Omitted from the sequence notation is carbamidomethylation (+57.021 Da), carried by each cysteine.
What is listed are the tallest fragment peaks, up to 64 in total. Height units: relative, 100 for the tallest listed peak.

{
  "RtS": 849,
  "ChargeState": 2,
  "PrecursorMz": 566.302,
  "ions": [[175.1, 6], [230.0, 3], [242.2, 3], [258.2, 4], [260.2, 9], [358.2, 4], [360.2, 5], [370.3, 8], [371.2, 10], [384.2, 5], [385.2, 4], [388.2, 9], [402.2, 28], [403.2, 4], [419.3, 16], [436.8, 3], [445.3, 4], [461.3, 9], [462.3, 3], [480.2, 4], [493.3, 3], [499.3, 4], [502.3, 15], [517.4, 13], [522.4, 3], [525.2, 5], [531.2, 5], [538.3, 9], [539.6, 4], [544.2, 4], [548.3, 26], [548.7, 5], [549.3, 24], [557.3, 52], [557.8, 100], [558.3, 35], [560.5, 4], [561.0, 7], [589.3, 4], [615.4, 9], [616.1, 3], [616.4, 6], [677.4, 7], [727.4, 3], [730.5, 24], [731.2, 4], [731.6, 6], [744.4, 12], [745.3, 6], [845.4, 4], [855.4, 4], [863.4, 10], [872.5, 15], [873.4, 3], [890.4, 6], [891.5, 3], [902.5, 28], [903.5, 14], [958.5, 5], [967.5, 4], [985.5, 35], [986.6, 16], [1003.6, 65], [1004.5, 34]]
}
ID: KTGDNVEQIK
Reliability: 99%
Modified residues: none
Formula: C47H82N14O18
Matched intensity: 58%
Bond coverage: 7 of 9
From protein: Prolycopene isomerase (crtISO, A0A2D2AH26)
Protein's organism: Prymnesium parvum
Observed mass: 1130.589 Da
Labelled peaks:
| m/z | ion |
|---|---|
| 242.2 | y2-H2O |
| 260.2 | y2 |
| 370.3 | y3-H2O |
| 371.2 | y3-NH3 |
| 384.2 | b4-H2O |
| 388.2 | y3 |
| 402.2 | b4 |
| 403.2 | b4 isotope |
| 502.3 | y9 2+ |
| 517.4 | y4 |
| 557.8 | precursor-H2O 2+ |
| 615.4 | b6 |
| 727.4 | b7-NH3 |
| 730.5 | y6 |
| 744.4 | b7 |
| 745.3 | b7 isotope |
| 855.4 | b8-NH3 |
| 872.5 | b8 |
| 873.4 | b8 isotope |
| 902.5 | y8 |
| 903.5 | y8 isotope |
| 967.5 | b9-H2O |
| 985.5 | b9 |
| 1003.6 | y9 |
| 1004.5 | y9 isotope |

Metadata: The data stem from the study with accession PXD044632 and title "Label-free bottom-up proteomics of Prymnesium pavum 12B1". Derived from Prymnesium parvum. The sample: strain: 12B1; material: lyophilized cell pellet; extract: tryptic peptides (urea/SDS lysate). Enzymatic digestion was performed using trypsin. Spectra from Orbitrap Fusion, fragmentation method CID. The fragment scans are low resolution (about ±0.5 m/z).